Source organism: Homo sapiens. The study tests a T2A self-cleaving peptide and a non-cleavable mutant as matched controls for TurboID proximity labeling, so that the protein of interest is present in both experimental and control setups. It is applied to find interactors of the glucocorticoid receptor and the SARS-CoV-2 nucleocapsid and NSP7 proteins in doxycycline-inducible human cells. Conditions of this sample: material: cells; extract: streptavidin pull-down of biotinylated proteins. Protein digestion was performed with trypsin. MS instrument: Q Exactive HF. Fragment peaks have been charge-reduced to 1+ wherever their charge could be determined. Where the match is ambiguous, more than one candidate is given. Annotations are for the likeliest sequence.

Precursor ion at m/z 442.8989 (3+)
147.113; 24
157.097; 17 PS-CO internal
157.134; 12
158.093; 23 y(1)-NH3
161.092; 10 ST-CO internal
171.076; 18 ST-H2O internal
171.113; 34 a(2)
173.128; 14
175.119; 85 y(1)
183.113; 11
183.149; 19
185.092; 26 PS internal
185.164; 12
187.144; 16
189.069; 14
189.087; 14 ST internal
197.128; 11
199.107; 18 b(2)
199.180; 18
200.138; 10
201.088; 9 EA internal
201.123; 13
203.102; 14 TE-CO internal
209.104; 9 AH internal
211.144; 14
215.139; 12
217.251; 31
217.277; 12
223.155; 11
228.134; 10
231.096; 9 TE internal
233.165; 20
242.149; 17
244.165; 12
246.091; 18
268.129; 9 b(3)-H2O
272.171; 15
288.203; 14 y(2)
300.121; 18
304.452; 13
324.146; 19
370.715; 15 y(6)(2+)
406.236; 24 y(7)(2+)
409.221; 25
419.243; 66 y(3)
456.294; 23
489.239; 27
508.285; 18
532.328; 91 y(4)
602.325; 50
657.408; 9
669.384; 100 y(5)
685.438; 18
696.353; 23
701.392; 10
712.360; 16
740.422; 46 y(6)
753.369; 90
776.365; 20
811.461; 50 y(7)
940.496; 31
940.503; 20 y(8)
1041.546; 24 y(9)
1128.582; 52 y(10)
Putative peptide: TPSTEAAHIMLR - 99%
Modifications: none
Formula: C56H95N17O18S
Calculated monoisotopic mass: 1325.6762 Da
Matched intensity: 51%
Cleavages seen: 10 of 11
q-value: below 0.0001
From protein: Tight junction protein 1 (TJP1, Q07157)
Location: 976-987
Protein's organism: Homo sapiens
Measured neutral mass: 1325.675 Da
Order not fixed by the main ion series: T1-P2